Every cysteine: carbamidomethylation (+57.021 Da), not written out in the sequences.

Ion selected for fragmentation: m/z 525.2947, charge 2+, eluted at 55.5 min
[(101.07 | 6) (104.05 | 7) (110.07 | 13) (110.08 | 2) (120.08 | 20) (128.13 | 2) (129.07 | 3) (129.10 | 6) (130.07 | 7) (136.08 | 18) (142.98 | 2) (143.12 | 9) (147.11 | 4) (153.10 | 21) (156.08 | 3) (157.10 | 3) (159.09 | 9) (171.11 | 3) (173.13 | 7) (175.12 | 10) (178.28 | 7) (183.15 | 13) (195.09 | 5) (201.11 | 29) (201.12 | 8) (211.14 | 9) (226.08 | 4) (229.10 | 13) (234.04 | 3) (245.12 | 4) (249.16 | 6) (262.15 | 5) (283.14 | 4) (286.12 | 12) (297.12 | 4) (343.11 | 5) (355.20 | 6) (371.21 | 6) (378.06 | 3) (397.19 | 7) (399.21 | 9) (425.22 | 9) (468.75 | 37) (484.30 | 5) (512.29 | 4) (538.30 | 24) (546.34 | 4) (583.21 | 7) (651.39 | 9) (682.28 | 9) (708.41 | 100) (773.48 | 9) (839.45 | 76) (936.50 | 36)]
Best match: IPMGLLYSR
Posterior probability: 99%
Other contenders: n/a
Modified residues: none | Formula: C48H80N12O12S | Monoisotopic mass: 1048.5739 Da | Bond coverage: 8 of 8 | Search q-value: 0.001 | Protein match: Serotransferrin (LOC113916747, A0A6J2CBT6) | Protein positions: 489-497 | Peptide ends: one end was not made by the enzyme | Residues the ladder does not order: none
Fragment ions: y1 +R 175.12, y2 +S 262.15, y3 +Y 425.22, y4 +L 538.30, y5 +L 651.39, y6 +G 708.41, y7 +M 839.45, y8 +P 936.50, y8++ 468.75, b2 +IP 211.14, b4 +MG 399.21, b5 +L 512.29, y2-NH3 245.12, a2 183.15, a4 371.21, a5 484.30, internal GL-CO 143.12, internal GL 171.11, internal PM-CO 201.11, internal PM 229.10, internal PMG 286.12, Imm-M 104.05, Imm-Y 136.08

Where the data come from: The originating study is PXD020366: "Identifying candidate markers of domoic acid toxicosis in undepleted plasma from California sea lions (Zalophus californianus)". Sampled organism(s): Zalophus californianus. Recorded for this sample: material: plasma, undepleted. Cleavage enzyme: trypsin. For these measurements the instrument was Orbitrap Fusion Lumos.